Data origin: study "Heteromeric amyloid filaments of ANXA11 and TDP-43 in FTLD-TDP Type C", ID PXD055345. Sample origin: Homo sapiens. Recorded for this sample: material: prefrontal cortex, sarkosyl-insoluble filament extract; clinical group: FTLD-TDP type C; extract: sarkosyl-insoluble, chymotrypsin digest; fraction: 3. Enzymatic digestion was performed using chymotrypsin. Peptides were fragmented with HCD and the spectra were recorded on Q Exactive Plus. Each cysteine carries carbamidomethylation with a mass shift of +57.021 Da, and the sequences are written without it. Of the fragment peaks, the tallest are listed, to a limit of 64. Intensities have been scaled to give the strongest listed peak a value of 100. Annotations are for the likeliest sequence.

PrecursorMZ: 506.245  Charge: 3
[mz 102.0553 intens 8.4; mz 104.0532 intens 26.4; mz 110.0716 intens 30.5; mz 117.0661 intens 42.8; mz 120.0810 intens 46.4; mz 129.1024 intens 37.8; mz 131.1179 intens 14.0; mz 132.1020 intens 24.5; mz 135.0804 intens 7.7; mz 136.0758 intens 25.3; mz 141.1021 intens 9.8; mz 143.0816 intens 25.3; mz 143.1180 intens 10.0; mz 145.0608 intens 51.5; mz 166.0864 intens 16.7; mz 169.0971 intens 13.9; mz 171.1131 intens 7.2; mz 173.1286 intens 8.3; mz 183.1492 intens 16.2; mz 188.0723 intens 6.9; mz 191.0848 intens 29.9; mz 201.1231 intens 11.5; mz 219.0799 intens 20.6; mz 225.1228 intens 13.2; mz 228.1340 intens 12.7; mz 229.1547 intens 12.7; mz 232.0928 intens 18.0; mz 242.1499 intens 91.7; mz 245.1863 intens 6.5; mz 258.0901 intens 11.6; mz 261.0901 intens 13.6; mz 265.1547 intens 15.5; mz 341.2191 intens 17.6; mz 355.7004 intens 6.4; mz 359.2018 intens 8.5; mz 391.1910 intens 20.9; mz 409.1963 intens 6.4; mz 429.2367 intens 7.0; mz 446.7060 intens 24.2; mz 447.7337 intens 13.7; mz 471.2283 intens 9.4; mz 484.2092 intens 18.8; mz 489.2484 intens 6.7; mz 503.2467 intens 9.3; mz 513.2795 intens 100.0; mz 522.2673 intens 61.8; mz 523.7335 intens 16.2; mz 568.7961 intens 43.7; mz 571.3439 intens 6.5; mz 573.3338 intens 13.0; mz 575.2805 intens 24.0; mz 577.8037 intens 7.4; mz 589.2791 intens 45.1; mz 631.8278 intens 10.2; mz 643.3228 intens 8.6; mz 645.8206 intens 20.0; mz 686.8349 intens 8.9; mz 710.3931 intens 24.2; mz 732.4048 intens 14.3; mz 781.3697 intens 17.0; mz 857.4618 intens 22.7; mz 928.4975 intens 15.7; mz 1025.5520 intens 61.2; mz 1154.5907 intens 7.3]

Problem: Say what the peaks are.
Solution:
y1 +L 132.1020
y2 +L 245.1863
y5 +RGD 573.3338
y6 +H 710.3931
y6++ 355.7004
y7 +F 857.4618
y7++ 429.2367
y8 +A 928.4975
y9 +P 1025.5520
y9++ 513.2795
y10 +E 1154.5907
y10++ 577.8037
y11++ +M 643.3228
y12++ +S 686.8349
b2 +SG 145.0608
b3 +S 232.0928
y10-H2O++ 568.7961
a2 117.0661
internal-PA-CO 141.1021
internal-PA 169.0971
internal-SM-CO 191.0848
internal-SM 219.0799
internal-ME 261.0901
immonium E 102.0553
immonium M 104.0532
immonium H 110.0716
immonium F 120.0810

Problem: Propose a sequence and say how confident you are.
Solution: SGSMEPAFHRGDLL
Reliability: 99%
Could also be: none in contention

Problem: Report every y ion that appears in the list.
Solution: y1, y2, y5, y6, y7, y8, y9, y10, y11 and y12.

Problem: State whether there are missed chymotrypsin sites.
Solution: The missed-cleavage count is 2, with no cut after F8 and L13.